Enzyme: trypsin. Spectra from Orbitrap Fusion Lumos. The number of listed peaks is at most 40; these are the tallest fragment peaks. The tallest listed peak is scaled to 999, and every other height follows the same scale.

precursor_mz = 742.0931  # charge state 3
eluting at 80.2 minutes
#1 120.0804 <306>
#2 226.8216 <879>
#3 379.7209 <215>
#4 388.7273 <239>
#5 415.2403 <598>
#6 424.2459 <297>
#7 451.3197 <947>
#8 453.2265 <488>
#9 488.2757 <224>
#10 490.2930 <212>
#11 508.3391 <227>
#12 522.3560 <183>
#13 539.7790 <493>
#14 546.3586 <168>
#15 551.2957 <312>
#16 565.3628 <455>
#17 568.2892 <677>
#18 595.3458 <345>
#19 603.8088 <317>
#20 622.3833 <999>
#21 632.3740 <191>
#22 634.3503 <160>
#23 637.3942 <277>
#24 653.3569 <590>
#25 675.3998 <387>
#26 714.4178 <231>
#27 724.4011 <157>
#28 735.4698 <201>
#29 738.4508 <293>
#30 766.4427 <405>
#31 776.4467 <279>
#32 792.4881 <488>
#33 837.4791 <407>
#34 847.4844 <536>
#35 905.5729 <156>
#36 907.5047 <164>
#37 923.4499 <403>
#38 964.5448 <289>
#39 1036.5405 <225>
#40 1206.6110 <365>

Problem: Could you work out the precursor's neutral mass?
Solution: The m/z less the proton mass (1.00728), all multiplied by 3, is 2223.257 Da.

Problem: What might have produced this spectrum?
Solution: (+304.21)-GIAETAQCGAILGIGGGK(+304.21)
Match confidence: 99%
Lower-ranked matches: none in contention

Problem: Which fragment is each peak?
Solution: 451.3197 is y1+ | 508.3391 is y2+ | 546.3586 is b3+ | 565.3628 is y3+ | 622.3833 is y4+ | 675.3998 is b4+ | 735.4698 is y5+ | 776.4467 is b5+ | 792.4881 is y6+ | 847.4844 is b6+ | 905.5729 is y7+ | 1206.6110 is b10+

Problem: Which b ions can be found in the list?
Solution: b3, b4, b5, b6 and b10.